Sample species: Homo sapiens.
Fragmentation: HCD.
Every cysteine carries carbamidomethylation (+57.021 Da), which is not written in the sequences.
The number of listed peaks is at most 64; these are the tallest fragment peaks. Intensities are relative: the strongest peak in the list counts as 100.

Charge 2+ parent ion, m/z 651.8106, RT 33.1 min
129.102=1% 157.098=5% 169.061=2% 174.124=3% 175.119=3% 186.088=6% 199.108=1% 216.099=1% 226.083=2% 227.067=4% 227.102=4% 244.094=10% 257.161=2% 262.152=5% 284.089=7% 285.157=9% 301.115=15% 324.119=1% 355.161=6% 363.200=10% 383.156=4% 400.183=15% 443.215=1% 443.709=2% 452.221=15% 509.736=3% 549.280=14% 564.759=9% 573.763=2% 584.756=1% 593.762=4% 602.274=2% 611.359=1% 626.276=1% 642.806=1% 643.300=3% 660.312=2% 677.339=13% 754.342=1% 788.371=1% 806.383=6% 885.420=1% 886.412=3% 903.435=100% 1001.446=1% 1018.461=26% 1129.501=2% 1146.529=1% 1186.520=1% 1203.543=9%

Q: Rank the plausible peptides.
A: VGQDPEQWTSR
Reliability: firm

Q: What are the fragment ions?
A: a2+ (129.102) | b2+ (157.098) | y1+ (175.119) | int GQ (186.088) | int PE-CO (199.108) | int QD-CO (216.099) | int PE (227.102) | int QD (244.094) | a3+ (257.161) | y2+ (262.152) | b3+ (285.157) | int GQD (301.115) | int PEQ (355.161) | y3+ (363.200) | b4-NH3+ (383.156) | b4+ (400.183) | y7-H2O++ (443.215) | y7-NH3++ (443.709) | y7++ (452.221) | y8++ (509.736) | y4+ (549.280) | y9-H2O++ (564.759) | y9++ (573.763) | y10-NH3++ (593.762) | y10++ (602.274) | b6+ (626.276) | prec-H2O++ (642.806) | prec-NH3++ (643.300) | y5-NH3+ (660.312) | y5+ (677.339) | b7+ (754.342) | y6-H2O+ (788.371) | y6+ (806.383) | y7-H2O+ (885.420) | y7-NH3+ (886.412) | y7+ (903.435) | y8+ (1018.461) | y9-NH3+ (1129.501) | y9+ (1146.529) | y10-NH3+ (1186.520) | y10+ (1203.543)

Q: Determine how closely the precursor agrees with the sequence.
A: We calculate m/z 651.8073, so the error is +5.1 ppm.

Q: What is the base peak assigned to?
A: What appears at m/z 903.435 is y7+, namely the last 7 residues (PEQWTSR), charge 1+.